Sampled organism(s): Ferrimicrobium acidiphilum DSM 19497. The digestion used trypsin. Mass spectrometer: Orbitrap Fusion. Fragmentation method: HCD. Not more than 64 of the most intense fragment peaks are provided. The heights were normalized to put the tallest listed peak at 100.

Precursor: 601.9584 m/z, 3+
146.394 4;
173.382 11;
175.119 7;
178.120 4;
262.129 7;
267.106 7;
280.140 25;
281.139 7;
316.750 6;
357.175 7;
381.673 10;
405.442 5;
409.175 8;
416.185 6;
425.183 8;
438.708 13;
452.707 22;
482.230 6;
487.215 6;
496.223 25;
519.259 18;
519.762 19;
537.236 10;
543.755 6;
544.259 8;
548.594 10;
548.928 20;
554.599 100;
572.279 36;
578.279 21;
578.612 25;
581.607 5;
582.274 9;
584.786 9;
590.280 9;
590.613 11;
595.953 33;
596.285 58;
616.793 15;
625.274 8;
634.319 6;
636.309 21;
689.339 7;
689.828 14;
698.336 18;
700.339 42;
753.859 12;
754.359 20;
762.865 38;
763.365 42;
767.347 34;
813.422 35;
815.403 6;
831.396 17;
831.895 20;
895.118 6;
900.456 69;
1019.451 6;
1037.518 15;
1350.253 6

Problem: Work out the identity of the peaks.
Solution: 175.119 = y1 | 262.129 = b3-H2O | 267.106 = internal HE | 280.140 = b3 | 357.175 = internal EQV | 452.707 = b8++ | 487.215 = b9-H2O++ | 496.223 = b9++ | 519.259 = y8++ | 519.762 = y8++ M+1 | 537.236 = b5 | 543.755 = b10-H2O++ | 544.259 = b10-H2O++ M+1 | 554.599 = y13+++ | 572.279 = y4 | 578.279 = y14+++ | 578.612 = y14+++ M+1 | 584.786 = y9++ | 595.953 = parent-H2O+++ | 596.285 = parent-NH3+++ | 616.793 = b11++ | 634.319 = y10++ | 636.309 = b6 | 689.339 = y11-H2O++ | 689.828 = y11-NH3++ | 700.339 = y5 | 753.859 = y12-H2O++ | 754.359 = y12-NH3++ | 762.865 = y12++ | 763.365 = y12++ M+1 | 767.347 = b7 | 813.422 = y6 | 831.396 = y13++ | 831.895 = y13++ M+1 | 900.456 = y7 | 1037.518 = y8

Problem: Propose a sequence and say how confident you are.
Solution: {"AAHEQVMHSLQYAYR": 0.99}